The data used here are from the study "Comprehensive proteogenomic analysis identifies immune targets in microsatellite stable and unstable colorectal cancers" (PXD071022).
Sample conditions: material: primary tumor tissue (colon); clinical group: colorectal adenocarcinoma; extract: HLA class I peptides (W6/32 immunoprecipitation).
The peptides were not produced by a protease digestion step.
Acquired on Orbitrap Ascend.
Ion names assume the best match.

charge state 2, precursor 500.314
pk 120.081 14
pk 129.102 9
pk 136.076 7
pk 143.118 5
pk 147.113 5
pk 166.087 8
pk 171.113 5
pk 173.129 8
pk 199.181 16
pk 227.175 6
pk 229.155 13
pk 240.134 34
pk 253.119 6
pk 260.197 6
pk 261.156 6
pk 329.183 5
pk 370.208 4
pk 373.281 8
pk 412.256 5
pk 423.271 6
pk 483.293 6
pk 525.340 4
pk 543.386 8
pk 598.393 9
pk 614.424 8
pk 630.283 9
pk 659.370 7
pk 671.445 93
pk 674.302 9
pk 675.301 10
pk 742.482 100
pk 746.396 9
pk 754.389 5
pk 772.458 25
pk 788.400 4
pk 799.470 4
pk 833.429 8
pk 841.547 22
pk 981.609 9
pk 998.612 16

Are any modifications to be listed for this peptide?
Modifications to report: none.

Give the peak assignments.
y1 +K at 147.113, y2 +L at 260.197, y3 +L at 373.281, y5 +AV at 543.386, y6 +A at 614.424, y7 +G at 671.445, y8 +A at 742.482, y9 +V at 841.547, b4 at 329.183, y1-H2O at 129.102, b3-H2O at 240.134, int(VA-CO) at 143.118, int(VA) at 171.113, int(LL-CO) at 199.181, int(LL) at 227.175

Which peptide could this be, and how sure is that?
GTVAGAAVLLK - 99%

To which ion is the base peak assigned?
The ion y8 gives the peak at m/z 742.482; it corresponds to the last 8 residues (AGAAVLLK), charge 1+.

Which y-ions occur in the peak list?
y1, y2, y3, y5, y6, y7, y8 and y9.

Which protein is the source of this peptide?
Retinol dehydrogenase 13 (RDH13, Q8NBN7), residues 12 to 22.

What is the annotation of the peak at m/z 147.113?
m/z 147.113 is assigned as y1, that is, the last residue (K), charge 1+.